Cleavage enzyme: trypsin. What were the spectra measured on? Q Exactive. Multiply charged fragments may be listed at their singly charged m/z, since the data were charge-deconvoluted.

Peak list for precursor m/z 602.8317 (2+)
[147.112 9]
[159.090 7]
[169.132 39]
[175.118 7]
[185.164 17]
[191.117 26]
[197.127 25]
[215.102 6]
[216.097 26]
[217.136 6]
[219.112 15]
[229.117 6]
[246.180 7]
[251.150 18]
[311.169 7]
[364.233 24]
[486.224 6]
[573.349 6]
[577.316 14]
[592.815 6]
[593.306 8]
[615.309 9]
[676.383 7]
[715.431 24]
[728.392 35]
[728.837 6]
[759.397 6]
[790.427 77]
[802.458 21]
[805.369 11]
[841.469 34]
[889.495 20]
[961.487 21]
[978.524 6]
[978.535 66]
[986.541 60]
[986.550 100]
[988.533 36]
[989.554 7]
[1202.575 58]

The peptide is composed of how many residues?
Peptide length = 11 residues.

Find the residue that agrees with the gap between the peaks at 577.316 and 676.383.
Observed 99.067, residue mass 99.068, matched to valine (V).

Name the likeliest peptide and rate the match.
FAPVNVTTEVK (99%)

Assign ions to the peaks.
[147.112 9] y(1)
[159.090 7] unassigned
[169.132 39] unassigned
[175.118 7] unassigned
[185.164 17] unassigned
[191.117 26] a(2)
[197.127 25] unassigned
[215.102 6] unassigned
[216.097 26] unassigned
[217.136 6] unassigned
[219.112 15] b(2)
[229.117 6] unassigned
[246.180 7] y(2)
[251.150 18] unassigned
[311.169 7] int(PVN)
[364.233 24] unassigned
[486.224 6] unassigned
[573.349 6] unassigned
[577.316 14] y(5)
[592.815 6] unassigned
[593.306 8] unassigned
[615.309 9] unassigned
[676.383 7] y(6)
[715.431 24] unassigned
[728.392 35] unassigned
[728.837 6] unassigned
[759.397 6] unassigned
[790.427 77] y(7)
[802.458 21] unassigned
[805.369 11] unassigned
[841.469 34] unassigned
[889.495 20] y(8)
[961.487 21] unassigned
[978.524 6] unassigned
[978.535 66] unassigned
[986.541 60] unassigned
[986.550 100] y(9)
[988.533 36] unassigned
[989.554 7] unassigned
[1202.575 58] unassigned